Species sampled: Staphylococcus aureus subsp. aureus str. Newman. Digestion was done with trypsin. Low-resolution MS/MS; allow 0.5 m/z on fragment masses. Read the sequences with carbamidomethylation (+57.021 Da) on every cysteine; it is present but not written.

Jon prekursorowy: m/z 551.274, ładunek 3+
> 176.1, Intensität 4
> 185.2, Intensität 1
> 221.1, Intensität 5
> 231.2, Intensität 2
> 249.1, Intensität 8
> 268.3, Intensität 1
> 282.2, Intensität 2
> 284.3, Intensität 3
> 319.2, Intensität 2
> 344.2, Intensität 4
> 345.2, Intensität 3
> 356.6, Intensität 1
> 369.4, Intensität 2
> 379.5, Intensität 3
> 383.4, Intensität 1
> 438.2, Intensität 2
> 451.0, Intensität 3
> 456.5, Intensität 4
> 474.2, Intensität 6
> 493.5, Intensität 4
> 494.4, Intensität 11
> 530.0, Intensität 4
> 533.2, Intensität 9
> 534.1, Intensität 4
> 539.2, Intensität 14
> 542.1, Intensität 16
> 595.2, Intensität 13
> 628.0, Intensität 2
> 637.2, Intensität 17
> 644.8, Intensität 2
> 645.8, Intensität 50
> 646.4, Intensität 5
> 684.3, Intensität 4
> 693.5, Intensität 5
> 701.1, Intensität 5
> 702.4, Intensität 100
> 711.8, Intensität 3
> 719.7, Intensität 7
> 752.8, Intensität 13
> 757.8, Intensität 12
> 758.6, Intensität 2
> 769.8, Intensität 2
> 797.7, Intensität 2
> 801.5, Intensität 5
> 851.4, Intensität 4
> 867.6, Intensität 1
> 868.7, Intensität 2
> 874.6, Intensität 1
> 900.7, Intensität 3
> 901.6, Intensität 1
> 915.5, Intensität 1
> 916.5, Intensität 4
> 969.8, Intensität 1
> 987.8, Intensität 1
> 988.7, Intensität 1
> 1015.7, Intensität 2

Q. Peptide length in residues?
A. It has 13 residues.

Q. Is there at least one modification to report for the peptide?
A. Yes. Present: a heavy SILAC label on K7 and a heavy SILAC label on R13.

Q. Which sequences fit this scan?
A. FTITTTK(+8.01)DVYECR(+10.01) (99%)

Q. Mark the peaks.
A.
| m/z | ion |
|---|---|
| 221.1 | a2 |
| 249.1 | b2 |
| 344.2 | b3-H2O |
| 474.2 | y3 |
| 494.4 | y7²⁺ |
| 595.2 | y9²⁺ |
| 637.2 | y4 |
| 645.8 | y10²⁺ |
| 693.5 | y11-H2O²⁺ |
| 702.4 | y11²⁺ |
| 752.8 | y12²⁺ |
| 801.5 | b7 |
| 851.4 | y6 |
| 916.5 | b8 |
| 1015.7 | b9 |

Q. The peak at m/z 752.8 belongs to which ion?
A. It is y12²⁺ at m/z 752.8: the last 12 residues (TITTTKDVYECR), charge 2+.

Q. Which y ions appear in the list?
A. y3, y4, y6, y7, y9, y10, y11 and y12.